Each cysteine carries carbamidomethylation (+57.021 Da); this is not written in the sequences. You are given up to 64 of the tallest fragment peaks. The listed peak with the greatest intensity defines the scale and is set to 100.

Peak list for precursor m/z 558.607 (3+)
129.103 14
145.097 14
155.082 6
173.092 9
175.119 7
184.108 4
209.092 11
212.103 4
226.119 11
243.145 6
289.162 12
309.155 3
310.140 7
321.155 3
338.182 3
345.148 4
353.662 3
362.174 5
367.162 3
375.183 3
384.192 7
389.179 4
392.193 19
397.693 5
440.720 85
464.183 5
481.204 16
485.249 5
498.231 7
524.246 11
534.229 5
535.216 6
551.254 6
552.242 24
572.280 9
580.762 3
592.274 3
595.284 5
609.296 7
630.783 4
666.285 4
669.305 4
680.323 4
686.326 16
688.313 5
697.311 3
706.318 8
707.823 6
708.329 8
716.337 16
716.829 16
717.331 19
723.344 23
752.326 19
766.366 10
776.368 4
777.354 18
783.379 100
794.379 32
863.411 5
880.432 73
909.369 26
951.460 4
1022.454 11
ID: NKPPDGNAPPNSFYR
Conf.: 0.99
Other possibilities: none
Modifications: none; Elemental formula: C74H108N22O23; Taxon: Homo sapiens; Neutral mass: 1672.799 Da
Fragment ions: y6 783.38; y7 2+ 440.72; y7 880.43; b8 794.38; int. PPDGNA 552.24; b7 723.34; y6 2+ 392.19; b8-NH3 777.35; int. PPDGN 481.20; y13 2+ 716.34; y5 686.33; b2-NH3 226.12; y4 572.28; y13-NH3 2+ isotope 708.33; b7-NH3 706.32; int. PPD 310.14; y1 175.12; b6 609.30; b2 243.15; y13-NH3 2+ 707.82; y3 485.25; y7-NH3 863.41; b7 2+ 362.17; b12 2+ 595.28; b8 2+ 397.69; int. PN-CO 184.11; int. PN 212.10; b8-NH3 2+ 389.18; y5-NH3 669.31; b8-H2O 776.37; y8 951.46; int. PPN 309.16; int. PPDG 367.16; y2 338.18; b6-NH3 592.27; b7-NH3 2+ 353.66; y2-NH3 321.16

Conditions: The origin of the sample is Homo sapiens. Protease used: trypsin. How were the ions fragmented? By HCD.